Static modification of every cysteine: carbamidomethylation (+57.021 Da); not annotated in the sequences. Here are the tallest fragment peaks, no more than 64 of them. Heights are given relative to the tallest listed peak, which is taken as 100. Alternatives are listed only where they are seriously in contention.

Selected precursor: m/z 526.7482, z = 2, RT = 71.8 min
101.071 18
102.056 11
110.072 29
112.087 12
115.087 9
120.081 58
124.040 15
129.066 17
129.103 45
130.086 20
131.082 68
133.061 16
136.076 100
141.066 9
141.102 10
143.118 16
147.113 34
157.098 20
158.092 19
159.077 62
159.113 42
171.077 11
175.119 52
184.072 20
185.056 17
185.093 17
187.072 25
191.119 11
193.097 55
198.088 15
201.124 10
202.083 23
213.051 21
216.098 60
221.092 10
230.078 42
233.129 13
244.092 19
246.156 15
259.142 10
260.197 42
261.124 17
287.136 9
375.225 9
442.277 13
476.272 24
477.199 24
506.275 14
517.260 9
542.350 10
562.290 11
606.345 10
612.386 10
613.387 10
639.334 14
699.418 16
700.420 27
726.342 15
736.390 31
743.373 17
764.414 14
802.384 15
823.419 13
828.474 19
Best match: NDSPYTDLK, probability 99%
Mods: none | Calculated mass: 1051.4822 Da | Source protein: Tripartite tricarboxylate transporter family receptor (L490_4842, A0ABR4RGK2) | Residues: 138-146 | Organism: Bordetella bronchiseptica
What each peak is: 129.10 [y1-H2O]; 130.09 [y1-NH3]; 136.08 [Imm-Y]; 147.11 [y1]; 202.08 [a2]; 213.05 [b2-NH3]; 230.08 [b2]; 260.20 [y2]; 375.23 [y3]; 476.27 [y4]; 477.20 [internal PYTD]; 639.33 [y5]; 736.39 [y6]; 823.42 [y7]

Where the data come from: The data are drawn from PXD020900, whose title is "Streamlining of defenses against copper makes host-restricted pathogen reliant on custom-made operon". Sample source (organism): Bordetella bronchiseptica. French press lysis; ultracentrifugation into soluble and insoluble fractions; short SDS-PAGE stacking, one gel slice per sample, in-gel trypsin digestion; nanoLC C18 500 mm, 170 min gradient; Q Exactive HCD top-15 DDA. Experimental condition: material: cells; medium: Stainer-Scholte medium. The sample was digested using trypsin. Acquisition instrument: Q Exactive.